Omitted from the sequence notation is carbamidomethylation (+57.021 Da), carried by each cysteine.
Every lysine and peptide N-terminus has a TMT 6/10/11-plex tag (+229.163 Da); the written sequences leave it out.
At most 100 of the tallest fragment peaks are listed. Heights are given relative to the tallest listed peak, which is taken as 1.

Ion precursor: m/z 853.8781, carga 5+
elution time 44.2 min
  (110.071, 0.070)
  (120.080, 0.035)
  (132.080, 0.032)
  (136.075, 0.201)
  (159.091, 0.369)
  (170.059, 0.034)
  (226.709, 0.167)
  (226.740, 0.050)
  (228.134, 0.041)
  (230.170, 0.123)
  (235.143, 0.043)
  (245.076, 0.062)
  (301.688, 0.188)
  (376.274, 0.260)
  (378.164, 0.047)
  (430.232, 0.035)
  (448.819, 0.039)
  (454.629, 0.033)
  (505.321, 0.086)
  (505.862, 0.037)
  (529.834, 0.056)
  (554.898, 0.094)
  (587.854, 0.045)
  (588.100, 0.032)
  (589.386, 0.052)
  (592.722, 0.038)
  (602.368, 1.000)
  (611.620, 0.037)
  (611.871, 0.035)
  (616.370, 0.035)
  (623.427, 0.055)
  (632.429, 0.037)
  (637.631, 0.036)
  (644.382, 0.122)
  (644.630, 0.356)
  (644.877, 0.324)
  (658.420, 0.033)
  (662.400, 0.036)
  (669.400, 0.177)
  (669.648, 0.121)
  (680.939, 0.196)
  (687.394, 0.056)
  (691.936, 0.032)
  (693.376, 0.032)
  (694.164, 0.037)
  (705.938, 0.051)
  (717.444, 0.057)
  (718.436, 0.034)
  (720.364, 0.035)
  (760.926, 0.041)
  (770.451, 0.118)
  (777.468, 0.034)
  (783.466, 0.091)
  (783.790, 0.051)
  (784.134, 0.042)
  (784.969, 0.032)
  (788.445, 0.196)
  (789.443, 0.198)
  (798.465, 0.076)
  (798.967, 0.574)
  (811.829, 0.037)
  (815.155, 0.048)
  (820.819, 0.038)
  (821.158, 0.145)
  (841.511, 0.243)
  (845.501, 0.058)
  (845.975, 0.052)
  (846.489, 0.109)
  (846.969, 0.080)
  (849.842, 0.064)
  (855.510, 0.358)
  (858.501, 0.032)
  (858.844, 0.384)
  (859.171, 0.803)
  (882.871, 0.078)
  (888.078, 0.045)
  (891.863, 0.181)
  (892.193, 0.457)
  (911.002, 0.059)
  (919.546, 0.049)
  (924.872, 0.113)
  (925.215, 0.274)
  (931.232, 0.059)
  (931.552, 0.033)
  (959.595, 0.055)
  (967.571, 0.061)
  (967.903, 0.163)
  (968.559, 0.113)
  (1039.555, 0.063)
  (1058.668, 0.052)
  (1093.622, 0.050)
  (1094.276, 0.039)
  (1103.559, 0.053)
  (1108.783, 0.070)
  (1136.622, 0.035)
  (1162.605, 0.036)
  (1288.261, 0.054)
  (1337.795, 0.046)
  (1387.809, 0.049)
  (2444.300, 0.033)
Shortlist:
- KIPVLVHN[+0.9840]GKPVCESLNVVQYVDEAWPEK (0.98)
Matched intensity: 51%
Precursor neutral mass: 4264.354 Da
Order not shown by the fragments: K1-V4, L5-V6, G9-K10, P11-L16, Y21-V22, D23-A25
Peak assignments: 602.368: y3; 859.171: b17 3+ isotope; 892.193: b18 3+ isotope; 858.844: b17 3+; 159.091: immonium W; 925.215: b19 3+ isotope; 376.274: y1; 136.075: immonium Y; 789.443: y4 isotope; 680.939: b8 2+; 788.445: y4; 301.688: y3 2+; 891.863: b18 3+; 967.903: b20 3+ isotope; 230.170: tag ion; 770.451: y4-H2O; 924.872: b19 3+; 554.898: b6 2+; 505.321: y2; 1108.783: b6; 110.071: immonium H; 967.571: b20 3+; 623.427: b7 2+; 1103.559: y7; 378.164: YVD internal; 888.078: b10 2+; 448.819: b4 2+; 820.819: b16 3+

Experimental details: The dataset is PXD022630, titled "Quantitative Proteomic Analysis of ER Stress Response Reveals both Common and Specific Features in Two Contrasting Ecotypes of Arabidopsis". Material from Arabidopsis thaliana was analysed. Sample conditions: material: whole seedlings. The protease here was trypsin. Instrument: Q Exactive; fragmentation: HCD.